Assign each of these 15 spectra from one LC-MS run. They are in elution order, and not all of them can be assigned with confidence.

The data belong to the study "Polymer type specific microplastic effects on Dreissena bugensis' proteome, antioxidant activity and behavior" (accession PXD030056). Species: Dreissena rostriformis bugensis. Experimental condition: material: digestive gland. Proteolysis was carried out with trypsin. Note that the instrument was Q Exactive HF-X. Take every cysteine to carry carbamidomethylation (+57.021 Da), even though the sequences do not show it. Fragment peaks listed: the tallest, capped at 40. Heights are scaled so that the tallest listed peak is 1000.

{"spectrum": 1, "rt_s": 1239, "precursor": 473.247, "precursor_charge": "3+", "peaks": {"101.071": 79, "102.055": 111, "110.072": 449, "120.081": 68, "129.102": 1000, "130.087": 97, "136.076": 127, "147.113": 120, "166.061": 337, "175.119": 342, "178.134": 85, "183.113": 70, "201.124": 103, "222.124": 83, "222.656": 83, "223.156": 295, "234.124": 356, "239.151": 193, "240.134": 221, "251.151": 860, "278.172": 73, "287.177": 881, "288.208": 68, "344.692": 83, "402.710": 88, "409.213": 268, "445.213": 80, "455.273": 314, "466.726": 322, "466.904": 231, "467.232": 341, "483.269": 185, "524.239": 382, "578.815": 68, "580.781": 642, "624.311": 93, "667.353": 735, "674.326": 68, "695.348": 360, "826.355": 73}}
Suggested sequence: QKLDDEDERIR at M+1 - 90%
Mods: none
Share of listed intensity explained: 42%
Backbone bonds with an ion: 8 of 10
From protein: Trichohyalin-plectin-homology domain-containing protein (DPMN_057901, A0A9D4C109)
Matched peaks: y1 175.119 | y3 2+ 222.656 | y4 2+ 287.177 | y5 2+ 344.692 | y6 2+ 409.213 | y7 2+ 466.726 | y8 2+ 524.239 | y9 2+ 580.781 | y4-H2O 2+ 278.172 | b2-H2O 239.151 | b2-NH3 240.134 | b2-H2O 2+ 120.081 | b7-H2O 826.355 | a1 101.071 | precursor-H2O 3+ 466.904 | precursor-NH3 3+ 467.232 | imm(E) 102.055

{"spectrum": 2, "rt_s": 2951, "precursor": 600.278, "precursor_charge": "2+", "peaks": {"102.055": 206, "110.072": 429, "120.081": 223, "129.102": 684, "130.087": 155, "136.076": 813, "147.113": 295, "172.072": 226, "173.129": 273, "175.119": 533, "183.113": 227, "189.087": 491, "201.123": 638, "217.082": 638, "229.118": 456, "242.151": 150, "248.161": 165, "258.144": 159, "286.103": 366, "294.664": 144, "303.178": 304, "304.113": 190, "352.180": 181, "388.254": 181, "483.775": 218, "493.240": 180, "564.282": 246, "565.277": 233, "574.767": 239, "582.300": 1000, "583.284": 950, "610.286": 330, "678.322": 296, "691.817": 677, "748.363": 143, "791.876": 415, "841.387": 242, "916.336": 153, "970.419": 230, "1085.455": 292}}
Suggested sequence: IDEYNANMTK at M+1 - 99%
Mods: none
Share of listed intensity explained: 35%
Backbone bonds with an ion: 8 of 9
From protein: Laminin subunit beta-1 (DPMN_004230, A0A9D4RVI1)
Matched peaks: y1 147.113 | y2 248.161 | y4 493.240 | y5 564.282 | y6 678.322 | y7 841.387 | y8 970.419 | y9 1085.455 | b2 229.118 | y1-H2O 129.102 | y1-NH3 130.087 | a2 201.123 | imm(E) 102.055 | imm(Y) 136.076

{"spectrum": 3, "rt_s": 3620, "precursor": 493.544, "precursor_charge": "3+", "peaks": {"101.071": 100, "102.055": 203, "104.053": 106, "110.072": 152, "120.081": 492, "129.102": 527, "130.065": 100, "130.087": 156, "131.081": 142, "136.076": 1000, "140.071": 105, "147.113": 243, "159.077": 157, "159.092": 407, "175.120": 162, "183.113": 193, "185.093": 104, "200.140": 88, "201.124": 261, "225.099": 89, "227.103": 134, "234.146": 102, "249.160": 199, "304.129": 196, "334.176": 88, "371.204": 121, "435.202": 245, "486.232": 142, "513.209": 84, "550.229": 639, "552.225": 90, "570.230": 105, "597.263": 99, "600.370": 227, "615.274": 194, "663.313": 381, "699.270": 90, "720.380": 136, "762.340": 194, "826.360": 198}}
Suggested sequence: QTWDGEFEDHSK - 99%
Mods: none
Share of listed intensity explained: 40%
Backbone bonds with an ion: 6 of 11
From protein: Uncharacterized protein (DPMN_088269, A0A9D4KUR2)
Matched peaks: y1 147.113 | y2 234.146 | y3 371.204 | y4 486.232 | y5 615.274 | y6 762.340 | y1-H2O 129.102 | y1-NH3 130.087 | y5-H2O 597.263 | b4-H2O 513.209 | b5-H2O 570.230 | b6-H2O 699.270 | a1 101.071 | imm(E) 102.055 | imm(H) 110.072 | imm(F) 120.081 | imm(W) 159.092

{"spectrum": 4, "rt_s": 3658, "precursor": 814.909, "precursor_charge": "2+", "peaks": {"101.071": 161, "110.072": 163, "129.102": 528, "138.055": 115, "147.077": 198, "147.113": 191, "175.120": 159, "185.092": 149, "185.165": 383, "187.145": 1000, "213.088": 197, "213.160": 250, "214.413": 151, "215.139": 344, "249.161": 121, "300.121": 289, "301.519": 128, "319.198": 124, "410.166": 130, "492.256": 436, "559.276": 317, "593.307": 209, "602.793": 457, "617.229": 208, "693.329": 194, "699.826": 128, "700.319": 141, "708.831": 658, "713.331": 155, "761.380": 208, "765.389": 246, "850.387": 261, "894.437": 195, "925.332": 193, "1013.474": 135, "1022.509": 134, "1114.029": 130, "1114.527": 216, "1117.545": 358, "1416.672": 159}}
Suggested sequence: LVPN[+0.9840]SPGIHCYAATK - 90%
Mods: deamidation on N4
Share of listed intensity explained: 44%
Backbone bonds with an ion: 7 of 14
From protein: Dehydrogenase/reductase SDR family member 11 (DPMN_083347, A0A9D4BIC8)
Matched peaks: y1 147.113 | y3 319.198 | y6 713.331 | y7 850.387 | y10 1117.545 | y10 2+ 559.276 | y11 2+ 602.793 | y13 2+ 708.831 | b2 213.160 | y1-H2O 129.102 | y13-H2O 2+ 699.826 | y13-NH3 2+ 700.319 | a2 185.165 | internal PN[+0.9840]S 300.121 | imm(H) 110.072

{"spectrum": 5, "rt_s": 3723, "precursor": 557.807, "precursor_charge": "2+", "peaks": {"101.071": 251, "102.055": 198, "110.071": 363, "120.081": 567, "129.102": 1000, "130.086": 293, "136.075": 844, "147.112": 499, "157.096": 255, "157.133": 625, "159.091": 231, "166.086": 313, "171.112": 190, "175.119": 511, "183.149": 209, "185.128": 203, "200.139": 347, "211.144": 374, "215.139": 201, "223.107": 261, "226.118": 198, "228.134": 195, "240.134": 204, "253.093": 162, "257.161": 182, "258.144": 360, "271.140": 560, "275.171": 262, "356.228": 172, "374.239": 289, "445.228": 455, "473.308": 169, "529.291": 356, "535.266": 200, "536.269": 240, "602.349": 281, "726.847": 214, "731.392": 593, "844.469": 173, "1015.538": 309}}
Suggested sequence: VGNIEEVVQK - 99%
Mods: none
Share of listed intensity explained: 44%
Backbone bonds with an ion: 9 of 9
From protein: ATP synthase subunit beta (DPMN_063231, A0A9D4HJY7)
Matched peaks: y1 147.112 | y2 275.171 | y3 374.239 | y4 473.308 | y5 602.349 | y6 731.392 | y7 844.469 | y9 1015.538 | b2 157.096 | b3 271.140 | y1-NH3 130.086 | y2-H2O 257.161 | y2-NH3 258.144 | y3-H2O 356.228 | a2 129.102 | imm(Q) 101.071 | imm(E) 102.055

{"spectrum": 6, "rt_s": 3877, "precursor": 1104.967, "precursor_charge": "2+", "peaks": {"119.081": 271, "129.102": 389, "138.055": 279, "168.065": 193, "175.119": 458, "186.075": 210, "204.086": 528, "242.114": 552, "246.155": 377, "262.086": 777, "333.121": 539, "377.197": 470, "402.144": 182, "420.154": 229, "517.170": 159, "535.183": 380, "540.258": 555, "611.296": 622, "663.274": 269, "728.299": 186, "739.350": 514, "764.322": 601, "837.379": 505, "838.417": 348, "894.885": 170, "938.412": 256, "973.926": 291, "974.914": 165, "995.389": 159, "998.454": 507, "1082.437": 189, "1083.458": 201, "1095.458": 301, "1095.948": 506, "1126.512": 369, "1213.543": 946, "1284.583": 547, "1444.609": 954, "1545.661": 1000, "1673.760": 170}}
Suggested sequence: TCASDKTCASQCVQAYMAR at M+1 - 99%
Mods: only the fixed ones
Share of listed intensity explained: 82%
Backbone bonds with an ion: 17 of 18
From protein: lysozyme (DPMN_110550, A0A9D4KC82)
Matched peaks: y1 175.119 | y2 246.155 | y3 377.197 | y4 540.258 | y5 611.296 | y6 739.350 | y7 838.417 | y8 998.454 | y9 1126.512 | y10 1213.543 | y11 1284.583 | y12 1444.609 | y13 1545.661 | y14 1673.760 | y14 2+ 837.379 | y15 2+ 894.885 | y16 2+ 938.412 | y17 2+ 973.926 | b2 262.086 | b3 333.121 | b4 420.154 | b5 535.183 | b6 663.274 | b7 764.322 | b9 995.389 | b10 1082.437 | b4-H2O 402.144 | b5-H2O 517.170 | precursor-H2O 2+ 1095.458 | precursor-NH3 2+ 1095.948

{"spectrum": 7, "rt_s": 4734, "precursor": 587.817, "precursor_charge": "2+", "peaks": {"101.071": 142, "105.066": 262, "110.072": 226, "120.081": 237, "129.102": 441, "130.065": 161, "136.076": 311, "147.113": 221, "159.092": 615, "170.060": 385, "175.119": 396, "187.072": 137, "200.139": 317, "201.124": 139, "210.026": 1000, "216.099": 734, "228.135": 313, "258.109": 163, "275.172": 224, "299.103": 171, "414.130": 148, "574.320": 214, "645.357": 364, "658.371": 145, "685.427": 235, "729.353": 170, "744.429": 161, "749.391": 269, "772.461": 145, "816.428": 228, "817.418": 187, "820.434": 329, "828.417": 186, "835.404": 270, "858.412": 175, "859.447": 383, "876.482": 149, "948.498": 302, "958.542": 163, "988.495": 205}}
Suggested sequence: SQWSPALTVGK at M+1 - 75%
Matched peaks: y1 147.113 | y7 685.427 | y8 772.461 | y9 958.542 | b2 216.099 | y1-H2O 129.102 | imm(Q) 101.071 | imm(W) 159.092

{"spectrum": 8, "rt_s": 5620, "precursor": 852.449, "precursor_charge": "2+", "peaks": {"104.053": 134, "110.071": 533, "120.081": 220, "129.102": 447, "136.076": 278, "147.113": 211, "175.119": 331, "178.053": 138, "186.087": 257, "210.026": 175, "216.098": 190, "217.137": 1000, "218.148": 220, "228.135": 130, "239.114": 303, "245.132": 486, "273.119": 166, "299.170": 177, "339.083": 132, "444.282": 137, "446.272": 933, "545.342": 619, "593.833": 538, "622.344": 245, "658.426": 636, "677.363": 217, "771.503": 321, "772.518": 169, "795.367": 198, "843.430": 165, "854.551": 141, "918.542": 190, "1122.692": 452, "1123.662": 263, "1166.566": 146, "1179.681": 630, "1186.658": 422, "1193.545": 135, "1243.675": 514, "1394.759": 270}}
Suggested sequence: MISQGPGNM[+15.9949]ILVGTIR at M+1 - 85%; alternatively MISQ[+0.9840]GPGNM[+15.9949]ILVGTIR - 5%; alternatively MISQGP[+15.9949]GNMILVGTIR at M+1 - 5%
Mods: oxidation on M9
Share of listed intensity explained: 62%
Backbone bonds with an ion: 9 of 15
From protein: Echinoderm microtubule-associated protein-like 2 (DPMN_101980, A0A9D4LKE9)
Matched peaks (top candidate): y1 175.119 | y4 446.272 | y5 545.342 | y6 658.426 | y7 771.503 | y8 918.542 | y11 1186.658 | y11 2+ 593.833 | y12 1243.675 | y12 2+ 622.344 | b2 245.132 | y12-CH4SO 1179.681 | y13-H2O 2+ 677.363 | a2 217.137 | precursor-NH3 2+ 843.430 | internal QG 186.087 | internal SQ 216.098 | internal SQG 273.119 | imm(M) 104.053

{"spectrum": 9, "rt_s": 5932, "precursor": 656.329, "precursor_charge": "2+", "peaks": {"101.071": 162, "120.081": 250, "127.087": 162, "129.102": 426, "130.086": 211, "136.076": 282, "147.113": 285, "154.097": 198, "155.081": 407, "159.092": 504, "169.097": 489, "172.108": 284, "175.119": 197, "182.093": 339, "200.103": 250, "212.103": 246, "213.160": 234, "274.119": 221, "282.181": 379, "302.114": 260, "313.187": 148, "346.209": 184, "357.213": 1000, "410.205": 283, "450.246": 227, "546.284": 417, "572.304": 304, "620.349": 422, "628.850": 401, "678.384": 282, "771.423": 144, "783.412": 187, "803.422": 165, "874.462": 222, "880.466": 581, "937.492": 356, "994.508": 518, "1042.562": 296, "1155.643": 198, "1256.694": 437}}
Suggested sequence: YGPGGPYGLFAGR - 99%
Mods: none
Share of listed intensity explained: 29%
Backbone bonds with an ion: 8 of 12
From protein: Cytochrome b5 heme-binding domain-containing protein (DPMN_116366, A0A9D4KPA7)
Matched peaks: y1 175.119 | y4 450.246 | y6 620.349 | y7 783.412 | y8 880.466 | y9 937.492 | y10 994.508 | y11 2+ 546.284 | internal GPG 212.103 | imm(F) 120.081 | imm(Y) 136.076

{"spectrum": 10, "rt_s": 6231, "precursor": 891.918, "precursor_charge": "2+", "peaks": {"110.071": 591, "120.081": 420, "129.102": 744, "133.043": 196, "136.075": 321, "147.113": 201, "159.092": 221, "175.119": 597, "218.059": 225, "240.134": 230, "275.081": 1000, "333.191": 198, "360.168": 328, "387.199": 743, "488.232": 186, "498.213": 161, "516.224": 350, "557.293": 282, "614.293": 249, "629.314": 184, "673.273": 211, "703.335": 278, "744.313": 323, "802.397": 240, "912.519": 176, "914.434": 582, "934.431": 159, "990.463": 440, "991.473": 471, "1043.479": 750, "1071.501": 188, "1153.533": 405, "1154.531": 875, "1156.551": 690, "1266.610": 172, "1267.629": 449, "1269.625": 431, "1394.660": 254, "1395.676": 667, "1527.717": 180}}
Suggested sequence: CGGIGAIYGMSQSIPDR at M+1 - 99%
Mods: only the fixed ones
Share of listed intensity explained: 48%
Backbone bonds with an ion: 9 of 16
From protein: sphinganine-1-phosphate aldolase (DPMN_034766, A0A9D4RK11)
Matched peaks: y1 175.119 | y3 387.199 | y7 802.397 | y9 990.463 | y10 1153.533 | y11 1266.610 | y13 1394.660 | b2 218.059 | b3 275.081 | b6 516.224 | b7 629.314 | b6-H2O 498.213 | a1 133.043 | imm(Y) 136.075 | y9 isotope 991.473 | y10 isotope 1154.531 | y13 isotope 1395.676

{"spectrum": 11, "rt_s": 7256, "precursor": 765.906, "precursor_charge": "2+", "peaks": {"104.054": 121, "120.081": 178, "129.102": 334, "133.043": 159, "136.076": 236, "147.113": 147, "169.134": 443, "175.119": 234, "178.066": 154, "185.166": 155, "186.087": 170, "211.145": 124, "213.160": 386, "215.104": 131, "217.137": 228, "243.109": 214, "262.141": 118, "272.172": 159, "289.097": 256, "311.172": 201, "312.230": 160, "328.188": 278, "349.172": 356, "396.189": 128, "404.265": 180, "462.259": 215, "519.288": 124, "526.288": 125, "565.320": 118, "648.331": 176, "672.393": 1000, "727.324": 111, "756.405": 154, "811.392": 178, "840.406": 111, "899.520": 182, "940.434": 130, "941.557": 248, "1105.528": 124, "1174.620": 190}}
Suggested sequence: QGGLGSMNIPILSDK at M+1 - 99%
Mods: none
Share of listed intensity explained: 44%
Backbone bonds with an ion: 9 of 14
From protein: Thioredoxin peroxidase (DPMN_083120, A0A9D4BHY5)
Matched peaks: y1 147.113 | y2 262.141 | y3 349.172 | y4 462.259 | y6 672.393 | y8 899.520 | y11 1174.620 | b2 186.087 | b3 243.109 | y1-H2O 129.102 | b5-NH3 396.189 | b8-H2O 727.324 | b9-H2O 840.406 | precursor-H2O 2+ 756.405 | internal PILSD 526.288 | imm(M) 104.054

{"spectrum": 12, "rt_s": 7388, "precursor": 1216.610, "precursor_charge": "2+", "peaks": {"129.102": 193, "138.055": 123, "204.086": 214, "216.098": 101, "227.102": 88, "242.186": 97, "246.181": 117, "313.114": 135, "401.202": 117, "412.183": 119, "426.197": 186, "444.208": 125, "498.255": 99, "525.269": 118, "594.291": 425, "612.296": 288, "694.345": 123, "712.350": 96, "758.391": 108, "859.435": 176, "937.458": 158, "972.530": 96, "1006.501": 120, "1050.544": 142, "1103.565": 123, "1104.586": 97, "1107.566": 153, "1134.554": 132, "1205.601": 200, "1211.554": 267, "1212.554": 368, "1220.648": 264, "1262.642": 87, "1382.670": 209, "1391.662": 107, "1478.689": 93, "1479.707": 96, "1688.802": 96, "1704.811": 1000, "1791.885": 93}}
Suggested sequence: LLDLDTEHLGIPETEYSCVVK at M+1 - 90%
Mods: only the fixed ones
Share of listed intensity explained: 24%
Backbone bonds with an ion: 5 of 20
From protein: DNA sliding clamp PCNA (DPMN_027015, A0A9D4LUG0)
Matched peaks: y2 246.181 | y10 1211.554 | b8 937.458 | b9 1050.544 | b10 1107.566 | b11 1220.648 | y1-H2O 129.102 | y10 isotope 1212.554

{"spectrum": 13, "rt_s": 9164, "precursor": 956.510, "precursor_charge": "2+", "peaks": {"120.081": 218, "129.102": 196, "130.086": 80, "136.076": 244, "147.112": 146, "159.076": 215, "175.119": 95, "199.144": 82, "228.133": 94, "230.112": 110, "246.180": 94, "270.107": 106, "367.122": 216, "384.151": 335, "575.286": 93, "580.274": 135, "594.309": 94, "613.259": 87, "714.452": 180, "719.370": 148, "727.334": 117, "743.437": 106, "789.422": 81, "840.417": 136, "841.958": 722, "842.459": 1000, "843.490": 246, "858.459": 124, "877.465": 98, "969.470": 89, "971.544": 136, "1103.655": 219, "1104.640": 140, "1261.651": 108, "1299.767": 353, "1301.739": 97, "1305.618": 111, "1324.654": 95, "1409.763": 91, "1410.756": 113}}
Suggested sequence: SAAPN[+0.9840]GNPVFIEGLANLVK - 75%; alternatively SAAPNGN[+0.9840]PVFIEGLANLVK - 10%
From protein: Ferrochelatase (DPMN_119944, A0A9D4GML0)
Matched peaks (top candidate): y1 147.112 | y2 246.180 | y7 714.452 | y8 843.490 | y10 1103.655 | y12 1299.767 | y16 2+ 841.958 | y17 2+ 877.465 | b2 159.076 | b3 230.112 | b7 613.259 | y1-H2O 129.102 | y1-NH3 130.086 | internal PN[+0.9840]G 270.107 | internal PN[+0.9840]GN 384.151 | internal PN[+0.9840]GNPV 580.274 | imm(F) 120.081 | y16 2+ isotope 842.459

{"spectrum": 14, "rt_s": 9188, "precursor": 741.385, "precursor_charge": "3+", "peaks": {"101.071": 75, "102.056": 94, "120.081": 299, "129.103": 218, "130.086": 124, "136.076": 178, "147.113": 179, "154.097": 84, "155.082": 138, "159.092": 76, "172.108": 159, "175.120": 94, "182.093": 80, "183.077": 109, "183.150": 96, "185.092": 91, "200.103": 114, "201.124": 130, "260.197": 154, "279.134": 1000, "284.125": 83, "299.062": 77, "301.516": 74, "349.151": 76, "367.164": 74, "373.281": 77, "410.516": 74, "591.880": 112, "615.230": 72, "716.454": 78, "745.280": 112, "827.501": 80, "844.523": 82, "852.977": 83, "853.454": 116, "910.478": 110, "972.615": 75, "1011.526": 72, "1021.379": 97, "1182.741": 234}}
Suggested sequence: QATTDDMFEPLKQTIELLK at M+1 - 99%
Mods: none
Share of listed intensity explained: 56%
Backbone bonds with an ion: 10 of 18
From protein: AAA+ ATPase domain-containing protein (DPMN_000577, A0A9D4MFM2)
Matched peaks: y1 147.113 | y2 260.197 | y3 373.281 | y6 716.454 | y7 844.523 | y8 972.615 | y10 1182.741 | y10 2+ 591.880 | y14 2+ 852.977 | y15 2+ 910.478 | y17 2+ 1011.526 | b2 200.103 | y1-H2O 129.103 | y1-NH3 130.086 | y7-NH3 827.501 | b2-H2O 182.093 | b2-NH3 183.077 | b3-NH3 284.125 | b6-NH3 615.230 | b7-H2O 745.280 | b9-H2O 1021.379 | a1 101.071 | a2 172.108 | imm(E) 102.056 | imm(F) 120.081

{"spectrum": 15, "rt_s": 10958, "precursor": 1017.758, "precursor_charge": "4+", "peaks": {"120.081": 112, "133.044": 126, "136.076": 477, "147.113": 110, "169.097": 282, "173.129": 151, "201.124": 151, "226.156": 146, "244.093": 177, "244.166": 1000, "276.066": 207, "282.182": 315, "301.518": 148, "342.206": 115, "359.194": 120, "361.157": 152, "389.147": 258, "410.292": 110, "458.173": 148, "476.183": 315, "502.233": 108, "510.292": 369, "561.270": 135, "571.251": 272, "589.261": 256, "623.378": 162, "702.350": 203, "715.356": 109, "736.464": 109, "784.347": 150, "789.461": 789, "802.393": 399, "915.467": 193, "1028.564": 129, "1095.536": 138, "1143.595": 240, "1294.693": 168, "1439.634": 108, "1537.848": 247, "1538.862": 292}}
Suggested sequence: SLCDILPDTVTAQCHDVVDQYVPAILDLLSENLDPK at M+1 - 85%
Mods: only the fixed ones
Share of listed intensity explained: 80%
Backbone bonds with an ion: 14 of 35
From protein: Pulmonary surfactant-associated protein B (DPMN_026118, A0A9D4LRY6)
Matched peaks: y1 147.113 | y2 244.166 | y3 359.194 | y6 715.356 | y7 802.393 | y8 915.467 | y9 1028.564 | y10 1143.595 | y14 1537.848 | b2 201.124 | b3 361.157 | b4 476.183 | b5 589.261 | b6 702.350 | y2-H2O 226.156 | b4-H2O 458.173 | b5-H2O 571.251 | a2 173.129 | a5 561.270 | internal PA 169.097 | internal DQ 244.093 | internal CD 276.066 | internal PAI 282.182 | internal DIL 342.206 | internal LCD 389.147 | internal LCDI 502.233 | internal PAILD 510.292 | internal PAILDL 623.378 | imm(C(cam)) 133.044 | imm(Y) 136.076 | y14 isotope 1538.862